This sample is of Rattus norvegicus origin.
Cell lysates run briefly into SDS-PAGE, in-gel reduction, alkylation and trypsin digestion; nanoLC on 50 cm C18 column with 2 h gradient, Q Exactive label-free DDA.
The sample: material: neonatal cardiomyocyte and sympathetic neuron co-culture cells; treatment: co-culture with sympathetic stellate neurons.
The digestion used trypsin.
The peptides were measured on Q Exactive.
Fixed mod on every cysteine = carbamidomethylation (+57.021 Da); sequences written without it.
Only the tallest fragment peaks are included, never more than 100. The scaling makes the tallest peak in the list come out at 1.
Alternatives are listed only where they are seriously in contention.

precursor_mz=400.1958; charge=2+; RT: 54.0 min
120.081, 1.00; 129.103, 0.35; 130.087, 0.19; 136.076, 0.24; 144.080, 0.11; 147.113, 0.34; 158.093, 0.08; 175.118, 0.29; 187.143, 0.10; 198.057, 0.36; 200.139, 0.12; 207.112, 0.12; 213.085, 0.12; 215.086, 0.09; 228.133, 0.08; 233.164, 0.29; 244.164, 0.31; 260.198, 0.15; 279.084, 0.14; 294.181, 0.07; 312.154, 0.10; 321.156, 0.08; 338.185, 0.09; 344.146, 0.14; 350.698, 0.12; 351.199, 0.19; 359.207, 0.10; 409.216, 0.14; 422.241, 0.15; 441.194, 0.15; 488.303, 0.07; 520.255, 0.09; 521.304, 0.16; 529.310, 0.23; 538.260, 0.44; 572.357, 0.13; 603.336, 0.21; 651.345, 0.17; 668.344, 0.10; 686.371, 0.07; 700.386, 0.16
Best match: MM[+15.9949]VAGFK
Chance of being right: 90%
Next best: M[+15.9949]MVAGFK 5%
Monoisotopic mass: 798.3768 Da | Matched intensity: 37% | Cleavages seen: 6 of 6 | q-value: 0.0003
Assigned peaks for the leading candidate: 120.081 [immonium F] | 129.103 [y1-H2O] | 147.113 [y1] | 351.199 [y3] | 130.087 [y1-NH3] | 521.304 [y5] | 422.241 [y4] | 279.084 [b2] | 668.344 [y6] | 215.086 [b2-CH4SO] | 228.133 [internal-VAG] | 294.181 [y2]